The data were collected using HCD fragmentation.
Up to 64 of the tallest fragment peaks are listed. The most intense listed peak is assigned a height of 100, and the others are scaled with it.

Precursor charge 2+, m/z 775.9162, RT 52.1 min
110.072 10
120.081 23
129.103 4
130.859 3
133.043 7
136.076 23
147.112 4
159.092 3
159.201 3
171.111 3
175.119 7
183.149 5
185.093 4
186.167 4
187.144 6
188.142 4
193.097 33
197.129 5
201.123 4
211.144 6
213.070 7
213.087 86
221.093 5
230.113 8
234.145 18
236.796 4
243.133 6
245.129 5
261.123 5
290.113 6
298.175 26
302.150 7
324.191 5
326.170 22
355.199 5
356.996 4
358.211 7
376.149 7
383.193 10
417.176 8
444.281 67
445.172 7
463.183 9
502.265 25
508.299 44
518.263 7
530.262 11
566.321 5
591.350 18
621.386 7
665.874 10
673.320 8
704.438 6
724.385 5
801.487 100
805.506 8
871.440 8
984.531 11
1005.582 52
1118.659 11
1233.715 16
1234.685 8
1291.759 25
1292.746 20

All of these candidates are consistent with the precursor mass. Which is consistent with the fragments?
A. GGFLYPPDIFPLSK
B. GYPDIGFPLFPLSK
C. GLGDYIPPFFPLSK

Candidate B, GYPDIGFPLFPLSK. Tally of matched b and y ions: 5 for A, 10 for B and 5 for C.

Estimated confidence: 0.99
Assigned peaks: 120.081 (imm(F)), 129.103 (y(1)-H2O), 136.076 (imm(Y)), 147.112 (y(1)), 171.111 (internal IG), 183.149 (internal PL-CO), 185.093 (internal PD-CO), 193.097 (a(2)), 201.123 (internal LS), 211.144 (internal PL), 213.087 (internal PD), 221.093 (b(2)), 234.145 (y(2)), 245.129 (internal FP), 261.123 (internal YP), 298.175 (internal PLS), 302.150 (internal GFP), 326.170 (internal PDI), 358.211 (internal FPL), 376.149 (internal YPD), 383.193 (internal PDIG), 444.281 (y(4)), 530.262 (internal PDIGF), 591.350 (y(5)), 665.874 (y(12) 2+), 704.438 (y(6)), 801.487 (y(7)), 1005.582 (y(9)), 1118.659 (y(10))